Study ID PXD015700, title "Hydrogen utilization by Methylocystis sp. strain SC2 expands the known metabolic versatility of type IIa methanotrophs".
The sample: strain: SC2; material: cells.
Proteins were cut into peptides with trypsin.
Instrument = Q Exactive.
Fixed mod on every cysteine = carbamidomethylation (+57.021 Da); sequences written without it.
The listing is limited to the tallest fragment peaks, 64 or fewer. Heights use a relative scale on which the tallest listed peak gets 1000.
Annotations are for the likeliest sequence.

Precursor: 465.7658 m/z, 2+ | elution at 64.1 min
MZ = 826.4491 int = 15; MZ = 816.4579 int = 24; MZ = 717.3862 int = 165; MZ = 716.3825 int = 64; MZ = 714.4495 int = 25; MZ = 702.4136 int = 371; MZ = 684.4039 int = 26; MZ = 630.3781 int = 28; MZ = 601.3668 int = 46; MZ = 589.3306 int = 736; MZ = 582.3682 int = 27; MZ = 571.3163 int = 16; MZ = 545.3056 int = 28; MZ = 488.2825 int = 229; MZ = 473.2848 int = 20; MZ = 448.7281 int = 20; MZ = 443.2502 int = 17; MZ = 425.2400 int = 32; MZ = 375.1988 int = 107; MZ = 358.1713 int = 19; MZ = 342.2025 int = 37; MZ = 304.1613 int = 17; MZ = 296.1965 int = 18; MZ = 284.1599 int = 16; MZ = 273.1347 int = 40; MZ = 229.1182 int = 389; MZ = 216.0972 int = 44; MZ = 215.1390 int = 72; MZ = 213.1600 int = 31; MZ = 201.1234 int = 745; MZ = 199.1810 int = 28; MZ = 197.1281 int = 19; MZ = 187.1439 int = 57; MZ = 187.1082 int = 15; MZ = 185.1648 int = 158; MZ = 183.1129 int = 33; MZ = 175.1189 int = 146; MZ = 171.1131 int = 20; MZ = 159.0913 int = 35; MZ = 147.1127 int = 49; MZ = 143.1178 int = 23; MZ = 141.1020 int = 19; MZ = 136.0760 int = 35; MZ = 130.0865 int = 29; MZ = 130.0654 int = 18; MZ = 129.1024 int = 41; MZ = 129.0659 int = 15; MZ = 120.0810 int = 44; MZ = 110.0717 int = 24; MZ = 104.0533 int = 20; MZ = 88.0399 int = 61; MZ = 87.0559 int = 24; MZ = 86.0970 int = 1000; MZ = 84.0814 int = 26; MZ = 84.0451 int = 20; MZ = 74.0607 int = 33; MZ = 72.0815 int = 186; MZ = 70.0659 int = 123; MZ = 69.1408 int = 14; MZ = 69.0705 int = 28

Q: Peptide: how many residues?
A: It contains 8 residues.

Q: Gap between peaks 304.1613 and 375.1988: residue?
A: Observed difference: 71.0375. Matching residue: alanine (A). Residue mass: 71.0371.

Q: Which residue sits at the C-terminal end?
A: That is arginine (R).

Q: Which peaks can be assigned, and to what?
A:
m/z 175.1189: y1
m/z 304.1613: y2
m/z 375.1988: y3
m/z 488.2825: y4
m/z 589.3306: y5
m/z 702.4136: y6
m/z 229.1182: b2
m/z 342.2025: b3
m/z 443.2502: b4
m/z 358.1713: y3-NH3
m/z 571.3163: y5-H2O
m/z 684.4039: y6-H2O
m/z 425.2400: b4-H2O
m/z 88.0399: a1
m/z 201.1234: a2
m/z 187.1439: internal-IT-CO
m/z 197.1281: internal-IT-H2O
m/z 215.1390: internal-IT
m/z 74.0607: immonium T
m/z 84.0451: immonium E-H2O
m/z 86.0970: immonium L/I

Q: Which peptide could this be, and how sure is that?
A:
1. DLITLAER, probability 0.99

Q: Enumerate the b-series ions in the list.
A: b2, b3 and b4.